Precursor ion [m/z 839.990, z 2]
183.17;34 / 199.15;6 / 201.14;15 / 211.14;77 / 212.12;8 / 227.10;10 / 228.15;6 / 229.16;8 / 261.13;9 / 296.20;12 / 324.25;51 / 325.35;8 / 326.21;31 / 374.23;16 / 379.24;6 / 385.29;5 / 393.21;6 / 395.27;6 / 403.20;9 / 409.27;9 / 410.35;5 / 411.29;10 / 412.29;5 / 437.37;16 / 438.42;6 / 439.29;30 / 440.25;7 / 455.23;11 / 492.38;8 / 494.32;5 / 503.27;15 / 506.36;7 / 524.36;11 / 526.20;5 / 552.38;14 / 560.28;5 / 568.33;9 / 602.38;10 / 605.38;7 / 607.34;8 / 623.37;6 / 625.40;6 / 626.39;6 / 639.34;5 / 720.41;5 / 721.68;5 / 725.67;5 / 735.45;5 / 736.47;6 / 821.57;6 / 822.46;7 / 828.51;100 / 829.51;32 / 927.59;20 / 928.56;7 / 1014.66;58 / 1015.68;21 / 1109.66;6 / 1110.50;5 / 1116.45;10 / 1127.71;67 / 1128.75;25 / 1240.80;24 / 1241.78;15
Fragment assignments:
261.13: y3
374.23: y4
503.27: y5
602.38: y6
828.51: y8
927.59: y9
1014.66: y10
1127.71: y11
1240.80: y12
229.16: b2
326.21: b3
439.29: b4
552.38: b5
1109.66: y11-H2O
211.14: b2-H2O
735.45: b7-NH3
201.14: a2
411.29: a4
524.36: a5
440.25: b4+i
829.51: y8+i
928.56: y9+i
1015.68: y10+i
1128.75: y11+i
1241.78: y12+i
Possible identities: {"DIPLIISVPEVELGGK": "99%"}
Mods: none | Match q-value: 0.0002 | Source protein: Monooxygenase, putative (Tb07.10C21.130, Q582J7) | Position in protein: 355-370 | Species: Trypanosoma brucei | Neutral mass: 1677.965 Da | Order taken from the database: D1-I2, P9-E10, G14-K16

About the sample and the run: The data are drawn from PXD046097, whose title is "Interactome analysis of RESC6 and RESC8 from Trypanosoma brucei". Species sampled: Trypanosoma brucei. Conditions of this sample: strain: procyclic form 29-13; material: mitochondrial extract; extract: streptavidin pulldown of biotinylated proteins; genotype: RESC6-TurboID, RESC14 RNAi. Proteins were proteolysed with trypsin. Spectra from Orbitrap Fusion Lumos, fragmentation method HCD. Expect fragment mass errors of up to 0.5 m/z.